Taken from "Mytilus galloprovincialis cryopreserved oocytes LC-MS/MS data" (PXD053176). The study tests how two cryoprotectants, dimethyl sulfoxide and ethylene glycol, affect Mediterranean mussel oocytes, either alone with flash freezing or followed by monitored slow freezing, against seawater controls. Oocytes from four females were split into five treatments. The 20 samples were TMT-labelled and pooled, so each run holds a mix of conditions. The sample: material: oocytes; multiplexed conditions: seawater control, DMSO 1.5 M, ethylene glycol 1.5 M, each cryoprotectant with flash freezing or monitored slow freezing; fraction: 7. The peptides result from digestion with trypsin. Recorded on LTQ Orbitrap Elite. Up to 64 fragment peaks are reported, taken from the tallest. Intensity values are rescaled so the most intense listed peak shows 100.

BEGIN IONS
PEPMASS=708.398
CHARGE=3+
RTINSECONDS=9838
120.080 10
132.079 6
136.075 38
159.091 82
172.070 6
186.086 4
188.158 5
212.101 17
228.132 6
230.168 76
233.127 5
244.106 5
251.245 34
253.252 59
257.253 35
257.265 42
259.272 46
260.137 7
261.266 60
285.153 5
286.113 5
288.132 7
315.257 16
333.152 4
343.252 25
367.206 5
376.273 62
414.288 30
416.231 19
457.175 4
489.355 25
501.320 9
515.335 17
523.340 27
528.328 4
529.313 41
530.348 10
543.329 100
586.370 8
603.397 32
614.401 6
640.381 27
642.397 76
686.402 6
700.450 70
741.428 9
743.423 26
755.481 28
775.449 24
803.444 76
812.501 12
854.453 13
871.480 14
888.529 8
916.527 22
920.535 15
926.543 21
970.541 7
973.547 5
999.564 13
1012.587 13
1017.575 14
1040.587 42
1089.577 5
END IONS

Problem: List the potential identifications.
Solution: {"[TMT6plex]-IAEPYITWGYPNLK[TMT6plex]": 0.99}

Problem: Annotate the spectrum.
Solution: 136.075: Imm-Y | 159.091: Imm-W | 212.101: internal PN | 228.132: internal NL | 230.168: intact tag | 244.106: internal WG | 260.137: internal TW-28 | 288.132: internal TW | 315.257: a1 | 343.252: b1 | 376.273: y1 | 414.288: b2 | 489.355: y2 | 515.335: a3 | 543.329: b3 | 586.370: y3-17 | 603.397: y3 | 640.381: b4 | 700.450: y4 | 775.449: a5 | 803.444: b5 | 888.529: a6 | 916.527: b6 | 920.535: y6 | 999.564: b7-18 | 1017.575: b7 | 1089.577: y7-17

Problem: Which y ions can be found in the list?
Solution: y1, y2, y3, y4 and y6.

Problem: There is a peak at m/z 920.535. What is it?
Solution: m/z 920.535 is due to y6, that is, the last 6 residues (GYPNLK), charge 1+.

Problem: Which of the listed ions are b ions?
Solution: b1, b2, b3, b4, b5, b6 and b7.